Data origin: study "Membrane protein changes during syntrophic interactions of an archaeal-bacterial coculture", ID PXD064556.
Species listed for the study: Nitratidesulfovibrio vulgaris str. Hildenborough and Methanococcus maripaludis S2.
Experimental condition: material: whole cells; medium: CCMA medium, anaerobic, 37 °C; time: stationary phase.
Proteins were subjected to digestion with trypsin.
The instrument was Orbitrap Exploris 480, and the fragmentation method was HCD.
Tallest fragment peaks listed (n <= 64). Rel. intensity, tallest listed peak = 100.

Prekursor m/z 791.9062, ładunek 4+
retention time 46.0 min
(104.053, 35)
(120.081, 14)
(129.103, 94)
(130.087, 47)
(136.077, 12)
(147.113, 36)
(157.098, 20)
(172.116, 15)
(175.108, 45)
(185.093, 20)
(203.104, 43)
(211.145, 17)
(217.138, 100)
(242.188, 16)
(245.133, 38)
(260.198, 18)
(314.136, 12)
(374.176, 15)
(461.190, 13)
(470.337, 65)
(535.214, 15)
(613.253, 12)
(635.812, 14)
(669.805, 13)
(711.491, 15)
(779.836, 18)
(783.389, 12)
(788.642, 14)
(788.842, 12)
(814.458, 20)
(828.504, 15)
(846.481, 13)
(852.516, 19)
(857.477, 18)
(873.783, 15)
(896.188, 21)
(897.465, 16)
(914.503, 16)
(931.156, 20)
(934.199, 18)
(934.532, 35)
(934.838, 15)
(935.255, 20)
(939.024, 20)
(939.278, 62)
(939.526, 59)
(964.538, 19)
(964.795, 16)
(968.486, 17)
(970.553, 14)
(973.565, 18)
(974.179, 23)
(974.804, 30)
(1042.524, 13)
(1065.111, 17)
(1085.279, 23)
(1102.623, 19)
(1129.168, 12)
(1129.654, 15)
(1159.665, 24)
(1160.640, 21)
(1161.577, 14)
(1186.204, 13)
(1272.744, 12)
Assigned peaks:
147.113,y1 +K
260.198,y2 +I
470.337,y4 +PL
1102.623,y10
857.477,y16++
970.553,y18++ +LI
873.783,y25+++
897.465,y26+++ +A
931.156,y27+++ +T
245.133,b2 +ML
374.176,b3 +E
129.103,y1-H2O
130.087,y1-NH3
242.188,y2-H2O
217.138,a2
104.053,M immonium
120.081,F immonium
What it could be:
#1 MLETAGEIADGVLINASNPKDFEAAVPLIK and a calcium ion in place of two protons (+37.947 Da), position not fixed by the fragments: 0.40
#2 anything else: 0.60
Measured neutral mass: 3163.596 Da